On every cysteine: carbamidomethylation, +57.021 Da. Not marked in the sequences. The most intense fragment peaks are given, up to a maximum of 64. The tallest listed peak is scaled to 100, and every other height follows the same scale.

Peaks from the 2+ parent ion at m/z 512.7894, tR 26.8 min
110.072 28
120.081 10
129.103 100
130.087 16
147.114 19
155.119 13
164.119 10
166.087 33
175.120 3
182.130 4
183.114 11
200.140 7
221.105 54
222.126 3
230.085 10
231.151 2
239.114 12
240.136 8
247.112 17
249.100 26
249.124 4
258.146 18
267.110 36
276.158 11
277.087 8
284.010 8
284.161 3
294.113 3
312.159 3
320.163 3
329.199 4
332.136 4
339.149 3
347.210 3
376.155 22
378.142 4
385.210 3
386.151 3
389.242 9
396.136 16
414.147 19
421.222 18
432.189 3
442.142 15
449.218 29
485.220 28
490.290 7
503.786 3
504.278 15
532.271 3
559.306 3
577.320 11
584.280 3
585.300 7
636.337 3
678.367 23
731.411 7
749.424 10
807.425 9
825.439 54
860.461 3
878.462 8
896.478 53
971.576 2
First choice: KAFTSTLEK
Conf.: very strong
Theoretical neutral mass: 1023.5601 Da | Share of listed intensity explained: 48% | Source protein: Uncharacterized protein KIAA2013 (KIAA2013, Q8IYS2) | Position in protein: 230-238 | Organism: Homo sapiens | Neutral mass: 1023.564 Da
Assignments:
110.072 28 unassigned
120.081 10 immonium F
129.103 100 y1-18
130.087 16 y1-17
147.114 19 y1
155.119 13 unassigned
164.119 10 unassigned
166.087 33 unassigned
175.120 3 unassigned
182.130 4 b2-18
183.114 11 b2-17
200.140 7 b2
221.105 54 unassigned
222.126 3 unassigned
230.085 10 unassigned
231.151 2 unassigned
239.114 12 unassigned
240.136 8 unassigned
247.112 17 unassigned
249.100 26 unassigned
249.124 4 unassigned
258.146 18 y2-18
267.110 36 unassigned
276.158 11 y2
277.087 8 unassigned
284.010 8 unassigned
284.161 3 unassigned
294.113 3 unassigned
312.159 3 unassigned
320.163 3 internal AFT
329.199 4 b3-18
332.136 4 unassigned
339.149 3 unassigned
347.210 3 b3
376.155 22 unassigned
378.142 4 unassigned
385.210 3 unassigned
386.151 3 unassigned
389.242 9 y3
396.136 16 unassigned
414.147 19 unassigned
421.222 18 unassigned
432.189 3 unassigned
442.142 15 unassigned
449.218 29 unassigned
485.220 28 unassigned
490.290 7 y4
503.786 3 p-18^2
504.278 15 p-17^2
532.271 3 unassigned
559.306 3 y5-18
577.320 11 y5
584.280 3 unassigned
585.300 7 unassigned
636.337 3 b6
678.367 23 y6
731.411 7 b7-18
749.424 10 b7
807.425 9 y7-18
825.439 54 y7
860.461 3 b8-18
878.462 8 b8
896.478 53 y8
971.576 2 unassigned

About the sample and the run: Species sampled: Homo sapiens. Fragmented using HCD.